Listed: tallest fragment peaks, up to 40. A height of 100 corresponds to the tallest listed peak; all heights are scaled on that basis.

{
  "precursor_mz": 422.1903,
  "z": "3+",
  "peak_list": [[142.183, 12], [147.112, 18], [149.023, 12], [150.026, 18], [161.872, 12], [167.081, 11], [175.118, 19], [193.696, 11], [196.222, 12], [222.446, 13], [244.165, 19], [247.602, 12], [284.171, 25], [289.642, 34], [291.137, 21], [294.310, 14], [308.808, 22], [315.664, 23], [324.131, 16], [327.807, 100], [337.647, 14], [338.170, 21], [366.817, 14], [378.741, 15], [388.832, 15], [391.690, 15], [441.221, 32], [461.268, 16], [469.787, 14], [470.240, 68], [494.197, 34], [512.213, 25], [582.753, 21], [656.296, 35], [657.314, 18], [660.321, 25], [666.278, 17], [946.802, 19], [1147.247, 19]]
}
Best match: SGHETPGEGEHK 0.99
Modified residues: none; Formula: C51H77N17O21; Monoisotopic mass: 1263.5480 Da; Intensity explained: 32%; Bonds covered: 6 of 11; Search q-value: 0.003; Protein match: 5'-3' exoribonuclease 1 (XRN1, Q8IZH2); Residues: 169-180; Neutral mass: 1263.549 Da; Residues the ladder does not order: S1-T5, G9-E10
Matched peaks: 470.240 y4+ | 656.296 y6+ | 494.197 b5-H2O+ | 284.171 y2+ | 512.213 b5+ | 291.137 y5-H2O++ | 147.112 y1+ | 666.278 b7+ | 324.131 int(GHE) | 247.602 b5-H2O++

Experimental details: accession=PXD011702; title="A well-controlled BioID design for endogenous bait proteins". The sample derives from Homo sapiens. The sample: strain: HCT116; material: cells; treatment: doxorubicin and biotin; dose: doxorubicin 1 µM; biotin 50 µM; time: 24 h; medium: McCoy's 5A with dialyzed FBS; extract: streptavidin enrichment of biotinylated proteins. Digestion: trypsin. These spectra were measured on Q Exactive. Multiply charged fragments may be listed at their singly charged m/z, since the data were charge-deconvoluted.